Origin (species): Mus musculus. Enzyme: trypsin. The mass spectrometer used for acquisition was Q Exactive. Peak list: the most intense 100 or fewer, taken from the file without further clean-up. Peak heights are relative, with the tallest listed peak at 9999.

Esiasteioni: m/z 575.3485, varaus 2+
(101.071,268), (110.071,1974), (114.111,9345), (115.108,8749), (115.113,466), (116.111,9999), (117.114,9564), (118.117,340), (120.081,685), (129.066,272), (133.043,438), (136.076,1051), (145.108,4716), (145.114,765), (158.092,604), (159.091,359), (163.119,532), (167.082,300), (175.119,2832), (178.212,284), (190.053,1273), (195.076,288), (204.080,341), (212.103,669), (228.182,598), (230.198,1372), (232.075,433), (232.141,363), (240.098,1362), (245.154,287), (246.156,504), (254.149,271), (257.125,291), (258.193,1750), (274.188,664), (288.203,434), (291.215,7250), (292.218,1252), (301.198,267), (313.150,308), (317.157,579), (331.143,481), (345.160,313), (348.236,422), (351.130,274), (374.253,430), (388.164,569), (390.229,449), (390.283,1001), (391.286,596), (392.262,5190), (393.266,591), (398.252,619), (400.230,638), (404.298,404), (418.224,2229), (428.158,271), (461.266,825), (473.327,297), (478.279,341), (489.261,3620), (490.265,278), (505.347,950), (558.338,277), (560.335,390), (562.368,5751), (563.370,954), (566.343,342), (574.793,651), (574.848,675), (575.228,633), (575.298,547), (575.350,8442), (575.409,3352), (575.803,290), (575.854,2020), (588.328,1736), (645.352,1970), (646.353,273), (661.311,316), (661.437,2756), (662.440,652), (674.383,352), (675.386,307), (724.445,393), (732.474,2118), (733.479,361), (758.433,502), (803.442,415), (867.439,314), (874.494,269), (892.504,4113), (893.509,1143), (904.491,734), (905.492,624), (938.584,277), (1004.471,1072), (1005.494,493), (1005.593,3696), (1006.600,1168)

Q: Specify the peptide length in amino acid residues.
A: 8 residues.

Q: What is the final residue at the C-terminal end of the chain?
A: It is lysine (K).

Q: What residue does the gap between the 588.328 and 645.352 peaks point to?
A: The distance between the peaks is 57.024, which fits the residue mass of glycine (G), 57.021.

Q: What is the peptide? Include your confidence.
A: [iTRAQ4plex]-IC[Carbamidomethyl]AVGITK[iTRAQ4plex] (confidence 0.99)

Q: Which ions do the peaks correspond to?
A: reporter 114.11, reporter 115.11, reporter 115.11, reporter 116.11, reporter 117.11, reporter+i 118.12, Imm-C(cam) 133.04, tag ion 145.11, C[Carbamidomethyl]A-CO internal 204.08, a1 230.20, C[Carbamidomethyl]A internal 232.08, b1 258.19, y1-NH3 274.19, y1 291.22, y1+i 292.22, C[Carbamidomethyl]AV internal 331.14, y2-H2O 374.25, C[Carbamidomethyl]AVG internal 388.16, a2 390.23, y2 392.26, y2+i 393.27, b2 418.22, a3 461.27, b3 489.26, b3+i 490.27, y3 505.35, a4 560.34, y4 562.37, y4+i 563.37, prec-H2O^2 566.34, prec^2 575.35, prec^2+i 575.85, b4 588.33, b5 645.35, b5+i 646.35, y5 661.44, y5+i 662.44, y6 732.47, y6+i 733.48, b6 758.43, y7-H2O 874.49, y7 892.50, y7+i 893.51